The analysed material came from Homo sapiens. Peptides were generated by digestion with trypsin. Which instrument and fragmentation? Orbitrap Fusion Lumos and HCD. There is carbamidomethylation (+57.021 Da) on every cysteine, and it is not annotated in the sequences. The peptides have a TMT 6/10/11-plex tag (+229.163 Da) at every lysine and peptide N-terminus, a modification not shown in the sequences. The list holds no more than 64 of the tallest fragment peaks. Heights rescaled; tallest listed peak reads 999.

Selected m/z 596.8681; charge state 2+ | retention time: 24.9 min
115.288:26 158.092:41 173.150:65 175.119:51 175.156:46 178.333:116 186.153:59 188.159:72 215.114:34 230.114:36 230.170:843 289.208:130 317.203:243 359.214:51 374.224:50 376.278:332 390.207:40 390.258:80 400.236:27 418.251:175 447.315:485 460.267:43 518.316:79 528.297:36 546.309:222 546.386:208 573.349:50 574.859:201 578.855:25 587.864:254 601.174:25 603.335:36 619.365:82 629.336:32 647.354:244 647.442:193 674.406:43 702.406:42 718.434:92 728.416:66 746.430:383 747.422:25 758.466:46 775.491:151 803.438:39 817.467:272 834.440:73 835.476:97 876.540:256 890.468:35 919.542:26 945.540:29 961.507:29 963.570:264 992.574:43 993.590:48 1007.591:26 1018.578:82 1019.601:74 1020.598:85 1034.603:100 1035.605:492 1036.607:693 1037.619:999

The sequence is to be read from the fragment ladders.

Precursor m/z 596.8681 at 2+ works out to 1191.722 Da neutral mass.

Here is the y series, read from the C-terminus and starting from water plus a proton (19.018):
y1 376.278: +357.260 = K(+229.16)
y2 447.315: +71.037 = A
y3 546.386: +99.071 = V
y5 775.491: +229.105 = a gap, perhaps Q + T
y6 876.540: +101.049 = T
Whole peptide (MH+) minus the last y ion: 316.19 = S with the terminal +229.16

We read the b series from the N-terminus, starting from a proton (1.007):
b1 317.203: +316.196 = S with the terminal +229.16
b2 418.251: +101.048 = T
b3 546.309: +128.058 = Q
b4 647.354: +101.045 = T
b5 746.430: +99.076 = V
b6 817.467: +71.037 = A
Final b -> MH+ less water: 357.25 = K(+229.16)

Sequence matched: STQTVAK (theoretical mass 1191.723 Da).

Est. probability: 99%
Ions assigned:
* 376.278 = y1
* 447.315 = y2
* 546.386 = y3
* 775.491 = y5
* 876.540 = y6
* 317.203 = b1
* 418.251 = b2
* 546.309 = b3
* 647.354 = b4
* 746.430 = b5
* 817.467 = b6
* 758.466 = y5-NH3
* 400.236 = b2-H2O
* 528.297 = b3-H2O
* 728.416 = b5-H2O
* 289.208 = a1
* 390.258 = a2
* 518.316 = a3
* 619.365 = a4
* 718.434 = a5
* 587.864 = parent-H2O 2+
* 230.114 = internal-TQ
* 230.170 = whole tag